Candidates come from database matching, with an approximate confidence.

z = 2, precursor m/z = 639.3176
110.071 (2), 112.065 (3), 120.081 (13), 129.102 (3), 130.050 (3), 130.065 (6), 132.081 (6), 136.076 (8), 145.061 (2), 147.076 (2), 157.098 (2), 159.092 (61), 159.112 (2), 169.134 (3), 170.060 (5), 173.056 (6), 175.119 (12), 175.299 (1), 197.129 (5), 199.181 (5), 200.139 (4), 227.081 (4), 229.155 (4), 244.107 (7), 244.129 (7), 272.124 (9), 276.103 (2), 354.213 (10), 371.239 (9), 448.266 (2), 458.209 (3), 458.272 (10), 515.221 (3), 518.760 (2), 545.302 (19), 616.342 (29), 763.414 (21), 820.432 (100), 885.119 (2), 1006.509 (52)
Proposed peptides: {"DGVWGFASSPVR": "firm"}
PTMs: none
Calculated monoisotopic mass: 1276.6200 Da
Error: +0.5 ppm
Cleavages seen: 9 of 11
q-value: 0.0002
Order taken from the database: D1-G2, P10-V11
Peak labels: 820.432 y8, 159.092 imm. W, 1006.509 y9, 616.342 y6, 763.414 y7, 545.302 y5, 120.081 imm. F, 175.119 y1, 354.213 y3-17, 458.272 y4, 272.124 b3, 371.239 y3, 244.107 internal WG, 244.129 a3, 173.056 b2, 197.129 internal PV, 169.134 internal PV-28, 458.209 b4, 515.221 b5, 129.102 internal GV-28, 157.098 internal GV, 145.061 a2

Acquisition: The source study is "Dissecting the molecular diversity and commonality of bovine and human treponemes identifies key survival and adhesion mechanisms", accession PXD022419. Sample conditions: organism: Treponema pedis; material: cell pellet. Digestion enzyme: trypsin. The data come from Q Exactive.